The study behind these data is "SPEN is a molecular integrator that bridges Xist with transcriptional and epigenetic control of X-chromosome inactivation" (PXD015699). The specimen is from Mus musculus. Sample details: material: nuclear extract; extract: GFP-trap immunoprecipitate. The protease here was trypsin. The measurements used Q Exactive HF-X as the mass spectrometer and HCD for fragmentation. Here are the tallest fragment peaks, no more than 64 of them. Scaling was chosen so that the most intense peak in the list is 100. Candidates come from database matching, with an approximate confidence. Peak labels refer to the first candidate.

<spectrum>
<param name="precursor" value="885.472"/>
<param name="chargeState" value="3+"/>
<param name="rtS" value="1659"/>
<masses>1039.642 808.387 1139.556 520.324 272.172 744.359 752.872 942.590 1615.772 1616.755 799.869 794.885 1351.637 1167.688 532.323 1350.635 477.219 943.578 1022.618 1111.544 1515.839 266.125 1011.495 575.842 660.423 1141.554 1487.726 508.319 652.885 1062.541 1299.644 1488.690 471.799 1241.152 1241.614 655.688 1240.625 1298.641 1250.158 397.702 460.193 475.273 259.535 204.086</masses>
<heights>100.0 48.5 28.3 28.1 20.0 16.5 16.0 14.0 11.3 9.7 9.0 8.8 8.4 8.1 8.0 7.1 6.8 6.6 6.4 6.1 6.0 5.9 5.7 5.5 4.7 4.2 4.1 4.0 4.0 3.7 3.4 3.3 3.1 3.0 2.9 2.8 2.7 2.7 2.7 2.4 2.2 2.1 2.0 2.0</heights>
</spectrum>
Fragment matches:
532.323,y4+
660.423,y5+ +K
942.590,y8+ +PGK
471.799,y8++
1039.642,y9+ +P
520.324,y9++
1167.688,y10+ +Q
652.885,y11++ +H
1515.839,y13+ +PN
1011.495,b9+
1139.556,b10+ +Q
1350.635,b12+ +PN
1487.726,b13+ +H
744.359,b13++
1615.772,b14+ +Q
808.387,b14++
1022.618,y9-NH3+
575.842,y10-NH3++
1241.152,y22-NH3++
799.869,b14-NH3++
266.125,internal HQ
477.219,internal QPNH
1351.637,b12+ M+1
Sequence: RLGANQENQQPNHQPPGKKPFLR
Probability correct: 0.90
Matched intensity: 76%
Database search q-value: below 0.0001
Neutral mass: 2653.394 Da
Order not fixed by the main ion series: R1-Q9, P11-N12, P16-K18, P20-R23